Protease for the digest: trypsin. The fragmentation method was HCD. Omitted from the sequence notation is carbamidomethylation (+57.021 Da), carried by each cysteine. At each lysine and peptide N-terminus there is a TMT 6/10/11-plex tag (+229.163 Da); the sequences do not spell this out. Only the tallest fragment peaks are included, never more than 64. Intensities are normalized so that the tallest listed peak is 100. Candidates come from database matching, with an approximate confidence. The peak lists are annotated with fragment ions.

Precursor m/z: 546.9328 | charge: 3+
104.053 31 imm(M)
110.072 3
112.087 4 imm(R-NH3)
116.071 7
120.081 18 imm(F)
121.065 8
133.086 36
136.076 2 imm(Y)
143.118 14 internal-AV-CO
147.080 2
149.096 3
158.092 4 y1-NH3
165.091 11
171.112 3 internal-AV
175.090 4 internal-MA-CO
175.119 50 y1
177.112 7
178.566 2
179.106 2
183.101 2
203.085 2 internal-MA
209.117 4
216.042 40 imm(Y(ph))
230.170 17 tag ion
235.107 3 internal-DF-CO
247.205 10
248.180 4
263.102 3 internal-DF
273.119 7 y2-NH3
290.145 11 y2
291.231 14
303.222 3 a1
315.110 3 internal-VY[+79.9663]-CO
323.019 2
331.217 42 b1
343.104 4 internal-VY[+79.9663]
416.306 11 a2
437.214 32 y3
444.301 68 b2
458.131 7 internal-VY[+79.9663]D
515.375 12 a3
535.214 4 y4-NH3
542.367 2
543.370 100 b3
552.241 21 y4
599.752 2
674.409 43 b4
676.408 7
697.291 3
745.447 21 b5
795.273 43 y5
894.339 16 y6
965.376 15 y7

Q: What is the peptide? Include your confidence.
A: TLVMAVY[+79.9663]DFDR [99%]

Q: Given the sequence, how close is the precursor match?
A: Compared with the calculated m/z (546.9315), the error amounts to +2.3 ppm.

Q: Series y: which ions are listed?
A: y1, y2, y3, y4, y5, y6 and y7.

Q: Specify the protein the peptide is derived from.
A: Synaptotagmin-1 (Syt1, P46096), residues 223 to 233.

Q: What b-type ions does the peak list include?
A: b1, b2, b3, b4 and b5.